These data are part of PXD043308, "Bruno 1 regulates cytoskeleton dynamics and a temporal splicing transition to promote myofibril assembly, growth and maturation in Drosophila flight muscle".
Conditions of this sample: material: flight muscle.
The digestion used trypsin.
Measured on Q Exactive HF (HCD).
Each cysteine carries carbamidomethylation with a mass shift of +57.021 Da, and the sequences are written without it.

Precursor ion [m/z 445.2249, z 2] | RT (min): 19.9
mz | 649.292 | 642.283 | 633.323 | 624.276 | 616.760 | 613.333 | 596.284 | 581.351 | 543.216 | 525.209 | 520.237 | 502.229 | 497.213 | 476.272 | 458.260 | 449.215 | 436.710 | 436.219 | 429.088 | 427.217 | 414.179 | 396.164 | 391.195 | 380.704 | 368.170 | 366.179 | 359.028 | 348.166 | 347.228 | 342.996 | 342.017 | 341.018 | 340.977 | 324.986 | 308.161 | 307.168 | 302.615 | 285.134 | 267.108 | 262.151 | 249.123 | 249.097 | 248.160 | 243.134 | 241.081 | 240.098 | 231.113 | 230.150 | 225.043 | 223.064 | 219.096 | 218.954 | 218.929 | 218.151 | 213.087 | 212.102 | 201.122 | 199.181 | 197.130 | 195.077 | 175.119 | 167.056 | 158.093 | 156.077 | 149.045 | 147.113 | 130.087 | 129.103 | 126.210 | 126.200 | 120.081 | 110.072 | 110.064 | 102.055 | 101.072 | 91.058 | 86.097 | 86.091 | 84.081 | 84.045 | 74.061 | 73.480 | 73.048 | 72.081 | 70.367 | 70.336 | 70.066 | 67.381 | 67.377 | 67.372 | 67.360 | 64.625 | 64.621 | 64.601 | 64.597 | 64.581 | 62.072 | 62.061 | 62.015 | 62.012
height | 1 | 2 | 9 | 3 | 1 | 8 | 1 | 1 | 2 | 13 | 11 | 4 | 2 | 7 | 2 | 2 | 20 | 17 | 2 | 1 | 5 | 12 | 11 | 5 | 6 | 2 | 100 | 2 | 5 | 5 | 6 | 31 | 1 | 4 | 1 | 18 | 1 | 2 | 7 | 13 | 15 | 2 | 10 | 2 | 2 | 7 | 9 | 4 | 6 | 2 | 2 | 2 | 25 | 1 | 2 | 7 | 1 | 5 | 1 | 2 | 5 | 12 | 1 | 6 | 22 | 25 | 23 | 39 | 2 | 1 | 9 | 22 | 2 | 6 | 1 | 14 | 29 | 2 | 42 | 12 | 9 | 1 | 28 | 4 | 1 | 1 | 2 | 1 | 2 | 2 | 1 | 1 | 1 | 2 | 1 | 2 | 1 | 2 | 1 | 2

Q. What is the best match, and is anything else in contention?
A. EFHEVTK
ID confidence: 0.99

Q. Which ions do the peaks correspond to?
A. y1 = 147.11, y2 = 248.16, y3 = 347.23, y4 = 476.27, y5 = 613.33, y5(2+) = 307.17, y6(2+) = 380.70, b3 = 414.18, b4 = 543.22, b5 = 642.28, y1-H2O = 129.10, y1-NH3 = 130.09, y2-H2O = 230.15, y4-H2O = 458.26, b3-H2O = 396.16, b4-H2O = 525.21, b5-H2O = 624.28, a1 = 102.06, a2 = 249.12, prec-H2O(2+) = 436.22, prec-NH3(2+) = 436.71, int. HEV-H2O = 348.17, int. HEV = 366.18, immonium V = 72.08, immonium T = 74.06, immonium E-H2O = 84.05, immonium K-NH3 = 84.08, immonium H = 110.07, immonium F = 120.08

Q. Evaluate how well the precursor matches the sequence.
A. Error in ppm: +1.3 (calculated m/z 445.2243).

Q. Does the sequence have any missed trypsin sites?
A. No.

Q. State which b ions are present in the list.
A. b3, b4 and b5.